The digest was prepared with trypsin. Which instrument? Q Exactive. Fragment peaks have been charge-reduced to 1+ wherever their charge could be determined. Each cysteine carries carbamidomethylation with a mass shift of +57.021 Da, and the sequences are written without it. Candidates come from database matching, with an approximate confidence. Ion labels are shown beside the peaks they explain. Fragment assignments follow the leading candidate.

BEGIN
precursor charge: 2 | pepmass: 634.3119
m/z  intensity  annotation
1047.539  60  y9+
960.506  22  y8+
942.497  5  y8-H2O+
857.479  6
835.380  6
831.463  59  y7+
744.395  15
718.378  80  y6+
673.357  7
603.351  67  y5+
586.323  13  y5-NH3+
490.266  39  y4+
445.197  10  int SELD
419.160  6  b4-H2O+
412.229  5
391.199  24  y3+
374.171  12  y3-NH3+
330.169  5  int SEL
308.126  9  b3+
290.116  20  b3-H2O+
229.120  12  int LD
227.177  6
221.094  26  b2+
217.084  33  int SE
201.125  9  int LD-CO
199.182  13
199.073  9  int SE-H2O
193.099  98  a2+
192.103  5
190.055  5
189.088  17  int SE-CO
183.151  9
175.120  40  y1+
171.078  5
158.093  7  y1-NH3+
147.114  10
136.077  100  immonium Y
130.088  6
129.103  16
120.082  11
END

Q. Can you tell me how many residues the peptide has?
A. 11 residues.

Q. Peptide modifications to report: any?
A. No, nothing to report.

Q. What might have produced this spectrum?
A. {"GYSELDIVSER": "99%"}

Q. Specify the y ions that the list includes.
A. y1, y3, y4, y5, y6, y7, y8 and y9.

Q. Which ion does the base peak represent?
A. The signal at m/z 136.077 is annotated immonium Y: the immonium ion of tyrosine.

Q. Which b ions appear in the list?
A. b2 and b3.

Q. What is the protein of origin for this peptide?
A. Spermatogenesis-associated protein 2 (SPATA2, Q9UM82), residues 187 to 197.